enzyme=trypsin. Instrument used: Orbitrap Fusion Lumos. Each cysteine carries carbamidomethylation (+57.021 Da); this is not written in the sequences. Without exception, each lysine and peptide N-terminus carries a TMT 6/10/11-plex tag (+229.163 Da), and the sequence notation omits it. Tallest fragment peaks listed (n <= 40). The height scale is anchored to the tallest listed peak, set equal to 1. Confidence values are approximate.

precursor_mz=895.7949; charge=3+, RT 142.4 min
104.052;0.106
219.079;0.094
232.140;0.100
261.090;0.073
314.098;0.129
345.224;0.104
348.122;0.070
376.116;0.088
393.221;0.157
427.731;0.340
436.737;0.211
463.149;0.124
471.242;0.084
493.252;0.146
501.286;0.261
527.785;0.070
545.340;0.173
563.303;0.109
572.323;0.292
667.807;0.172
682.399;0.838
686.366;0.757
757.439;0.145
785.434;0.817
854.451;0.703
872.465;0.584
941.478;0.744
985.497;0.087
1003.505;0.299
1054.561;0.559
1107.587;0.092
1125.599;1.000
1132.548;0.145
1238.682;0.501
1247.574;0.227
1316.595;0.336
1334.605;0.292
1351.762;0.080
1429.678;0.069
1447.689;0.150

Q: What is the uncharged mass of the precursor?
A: Multiplying (m/z − 1.00728) by 3 gives a neutral mass of 2684.363 Da.

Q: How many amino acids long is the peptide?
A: It has 24 residues.

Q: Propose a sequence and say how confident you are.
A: {"DGVANVSMEDSLIALSGDHSIIGR": "confident, 99%"}

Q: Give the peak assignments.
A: 232.140 y2 | 345.224 y3 | 545.340 y5 | 682.399 y6 | 854.451 y8 | 427.731 y8²⁺ | 941.478 y9 | 471.242 y9²⁺ | 1054.561 y10 | 527.785 y10²⁺ | 1125.599 y11 | 563.303 y11²⁺ | 1238.682 y12 | 1351.762 y13 | 501.286 b3 | 572.323 b4 | 686.366 b5 | 785.434 b6 | 872.465 b7 | 1003.505 b8 | 1132.548 b9 | 1247.574 b10 | 1334.605 b11 | 1447.689 b12 | 1107.587 y11-H2O | 985.497 b8-H2O | 1316.595 b11-H2O | 1429.678 b12-H2O | 757.439 a6 | 219.079 SM internal | 261.090 ME internal | 348.122 SME internal | 376.116 MED internal | 463.149 SMED internal | 104.052 imm. M

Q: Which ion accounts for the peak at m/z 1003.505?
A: m/z 1003.505 is labelled b8, which refers to the first 8 residues (DGVANVSM), charge 1+.

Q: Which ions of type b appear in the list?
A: b3, b4, b5, b6, b7, b8, b9, b10, b11 and b12.

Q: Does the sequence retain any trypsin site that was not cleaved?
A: It has none.